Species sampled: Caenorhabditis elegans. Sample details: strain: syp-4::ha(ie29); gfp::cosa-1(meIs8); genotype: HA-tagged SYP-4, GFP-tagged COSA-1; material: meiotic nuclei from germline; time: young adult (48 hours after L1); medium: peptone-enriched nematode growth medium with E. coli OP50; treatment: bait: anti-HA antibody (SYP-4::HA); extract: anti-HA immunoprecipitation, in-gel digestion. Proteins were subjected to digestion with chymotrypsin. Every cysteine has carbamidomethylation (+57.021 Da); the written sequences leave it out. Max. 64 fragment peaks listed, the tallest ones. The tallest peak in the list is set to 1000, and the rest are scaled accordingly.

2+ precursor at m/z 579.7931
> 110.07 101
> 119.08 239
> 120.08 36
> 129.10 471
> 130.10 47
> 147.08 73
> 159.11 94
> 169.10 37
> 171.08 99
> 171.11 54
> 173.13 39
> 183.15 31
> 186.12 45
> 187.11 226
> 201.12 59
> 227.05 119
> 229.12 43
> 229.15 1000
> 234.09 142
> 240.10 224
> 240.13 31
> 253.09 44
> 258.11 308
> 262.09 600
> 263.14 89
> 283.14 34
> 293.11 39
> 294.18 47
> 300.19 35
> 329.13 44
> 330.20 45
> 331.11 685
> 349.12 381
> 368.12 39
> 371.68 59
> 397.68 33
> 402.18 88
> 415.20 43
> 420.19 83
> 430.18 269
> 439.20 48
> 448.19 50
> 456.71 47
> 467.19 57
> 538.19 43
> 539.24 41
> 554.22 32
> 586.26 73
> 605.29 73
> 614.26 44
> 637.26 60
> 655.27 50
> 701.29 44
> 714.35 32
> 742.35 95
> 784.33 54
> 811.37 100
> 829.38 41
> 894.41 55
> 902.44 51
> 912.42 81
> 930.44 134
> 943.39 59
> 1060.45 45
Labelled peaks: immonium H = 110.07; immonium F = 120.08; y2 = 229.15; y3 = 330.20; int(DDH) = 368.12; b6++ = 371.68; b7++ = 415.20; b8-H2O++ = 456.71; int(VDDH) = 467.19; b5 = 605.29; a6 = 714.35; b6 = 742.35; b7-H2O = 811.37; b7 = 829.38; a8 = 902.44; b8-H2O = 912.42; b8 = 930.44
Best candidate: KFVDDHSTPL (likely, 75%); or other (long shot, 25%)
Neutral mass: 1157.572 Da